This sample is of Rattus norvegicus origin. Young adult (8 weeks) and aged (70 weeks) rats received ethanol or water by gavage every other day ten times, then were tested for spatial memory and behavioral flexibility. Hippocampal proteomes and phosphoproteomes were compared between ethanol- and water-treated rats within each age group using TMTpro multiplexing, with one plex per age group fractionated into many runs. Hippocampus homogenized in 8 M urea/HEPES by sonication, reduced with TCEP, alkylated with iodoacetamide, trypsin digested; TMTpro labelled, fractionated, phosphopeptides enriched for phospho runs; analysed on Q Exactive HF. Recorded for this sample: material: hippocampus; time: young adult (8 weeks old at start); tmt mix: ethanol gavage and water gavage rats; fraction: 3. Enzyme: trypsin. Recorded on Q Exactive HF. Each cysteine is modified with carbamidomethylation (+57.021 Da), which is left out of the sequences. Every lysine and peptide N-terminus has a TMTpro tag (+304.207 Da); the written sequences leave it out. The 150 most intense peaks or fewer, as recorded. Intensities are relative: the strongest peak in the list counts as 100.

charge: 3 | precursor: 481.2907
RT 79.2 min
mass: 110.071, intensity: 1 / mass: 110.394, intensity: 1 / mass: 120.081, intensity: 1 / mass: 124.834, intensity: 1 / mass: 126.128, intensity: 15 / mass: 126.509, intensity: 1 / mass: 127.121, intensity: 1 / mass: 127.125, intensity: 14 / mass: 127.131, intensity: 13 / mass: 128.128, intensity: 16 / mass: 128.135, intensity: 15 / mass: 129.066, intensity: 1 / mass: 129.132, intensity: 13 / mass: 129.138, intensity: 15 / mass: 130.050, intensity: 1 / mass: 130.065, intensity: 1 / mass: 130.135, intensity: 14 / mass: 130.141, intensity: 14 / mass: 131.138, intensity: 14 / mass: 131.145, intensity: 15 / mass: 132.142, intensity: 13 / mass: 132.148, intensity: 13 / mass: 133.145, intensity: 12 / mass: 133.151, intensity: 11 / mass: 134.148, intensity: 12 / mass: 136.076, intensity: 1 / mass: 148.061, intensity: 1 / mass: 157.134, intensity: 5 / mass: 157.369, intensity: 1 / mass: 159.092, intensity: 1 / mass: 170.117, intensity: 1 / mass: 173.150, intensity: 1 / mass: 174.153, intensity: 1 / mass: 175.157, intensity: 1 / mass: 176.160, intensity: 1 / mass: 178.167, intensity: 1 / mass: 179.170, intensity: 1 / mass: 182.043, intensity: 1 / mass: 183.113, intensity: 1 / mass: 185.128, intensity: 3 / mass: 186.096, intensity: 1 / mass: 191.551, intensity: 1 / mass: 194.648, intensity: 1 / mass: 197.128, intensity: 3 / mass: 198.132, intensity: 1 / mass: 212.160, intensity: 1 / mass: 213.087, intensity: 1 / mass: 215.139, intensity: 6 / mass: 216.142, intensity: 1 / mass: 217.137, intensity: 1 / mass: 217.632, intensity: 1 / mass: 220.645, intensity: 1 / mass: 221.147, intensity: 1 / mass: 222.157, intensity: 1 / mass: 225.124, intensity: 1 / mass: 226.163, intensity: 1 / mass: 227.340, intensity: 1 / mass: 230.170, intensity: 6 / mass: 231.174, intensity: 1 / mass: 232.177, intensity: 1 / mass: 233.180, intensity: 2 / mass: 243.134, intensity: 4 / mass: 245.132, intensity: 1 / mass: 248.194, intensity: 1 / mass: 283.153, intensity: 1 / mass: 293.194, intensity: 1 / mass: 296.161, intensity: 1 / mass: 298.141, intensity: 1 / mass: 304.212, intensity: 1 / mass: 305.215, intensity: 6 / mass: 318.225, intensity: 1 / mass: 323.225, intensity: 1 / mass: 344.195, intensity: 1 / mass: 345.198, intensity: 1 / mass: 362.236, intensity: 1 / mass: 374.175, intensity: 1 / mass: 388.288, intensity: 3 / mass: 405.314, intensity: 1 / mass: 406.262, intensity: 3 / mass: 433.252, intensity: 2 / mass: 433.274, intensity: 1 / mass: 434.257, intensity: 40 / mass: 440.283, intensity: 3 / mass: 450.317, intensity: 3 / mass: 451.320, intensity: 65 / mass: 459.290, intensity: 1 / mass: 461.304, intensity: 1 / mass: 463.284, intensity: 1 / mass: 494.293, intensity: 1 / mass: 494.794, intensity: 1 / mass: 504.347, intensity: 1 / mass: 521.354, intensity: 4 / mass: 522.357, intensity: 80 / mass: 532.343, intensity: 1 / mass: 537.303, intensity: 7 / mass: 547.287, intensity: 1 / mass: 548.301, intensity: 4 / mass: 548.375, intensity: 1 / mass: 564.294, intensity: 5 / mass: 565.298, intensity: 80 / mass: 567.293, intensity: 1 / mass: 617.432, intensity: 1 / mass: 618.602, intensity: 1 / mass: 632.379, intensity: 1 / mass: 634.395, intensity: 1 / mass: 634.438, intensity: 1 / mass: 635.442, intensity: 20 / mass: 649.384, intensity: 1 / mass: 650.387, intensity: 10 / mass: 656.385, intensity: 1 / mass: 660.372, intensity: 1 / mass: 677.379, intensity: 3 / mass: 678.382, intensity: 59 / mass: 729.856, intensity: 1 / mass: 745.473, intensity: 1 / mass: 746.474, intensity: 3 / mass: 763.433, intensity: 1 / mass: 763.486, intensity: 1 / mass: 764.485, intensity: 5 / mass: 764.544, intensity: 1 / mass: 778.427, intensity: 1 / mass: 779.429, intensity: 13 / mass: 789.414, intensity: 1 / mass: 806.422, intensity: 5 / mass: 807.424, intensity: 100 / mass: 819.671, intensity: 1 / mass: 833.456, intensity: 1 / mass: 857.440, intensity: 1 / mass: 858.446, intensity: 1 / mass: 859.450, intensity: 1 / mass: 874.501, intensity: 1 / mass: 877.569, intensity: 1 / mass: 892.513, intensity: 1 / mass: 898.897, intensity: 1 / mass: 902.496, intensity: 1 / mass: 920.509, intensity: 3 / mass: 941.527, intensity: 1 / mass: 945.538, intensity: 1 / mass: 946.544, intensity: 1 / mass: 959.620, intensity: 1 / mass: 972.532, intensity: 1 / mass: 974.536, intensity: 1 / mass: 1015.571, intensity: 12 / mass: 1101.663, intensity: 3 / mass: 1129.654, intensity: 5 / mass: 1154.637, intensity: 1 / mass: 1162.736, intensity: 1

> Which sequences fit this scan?
EMLELAK (confident, 99%)

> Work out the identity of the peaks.
y1 (451.320), y1++ (226.163), y2 (522.357), y3 (635.442), y3++ (318.225), y4 (764.485), y5 (877.569), y5+++ (293.194), b1 (434.257), b2 (565.298), b3 (678.382), b4 (807.424), b5 (920.509), y2-H2O (504.347), y3-H2O (617.432), y4-H2O (746.474), b2-H2O (547.287), b3-H2O (660.372), b4-H2O (789.414), b5-H2O (902.496), a1 (406.262), a2 (537.303), a3 (650.387), a4 (779.429), a5 (892.513), LA-CO internal (157.134), LA internal (185.128), LE-CO internal (215.139), ML-CO internal (217.137), LE-H2O internal (225.124), LE internal (243.134), ML internal (245.132), MLE internal (374.175), cleaved tag (305.215), reporter (126.128), reporter (127.121), reporter (127.125), reporter (127.131), reporter (128.128), reporter (128.135), reporter (129.132), reporter (129.138), reporter (130.135), reporter (130.141), reporter (131.138), reporter (131.145), reporter (132.142), reporter (132.148), reporter (133.145), reporter (133.151), reporter (134.148), LE-CO internal isotope (216.142)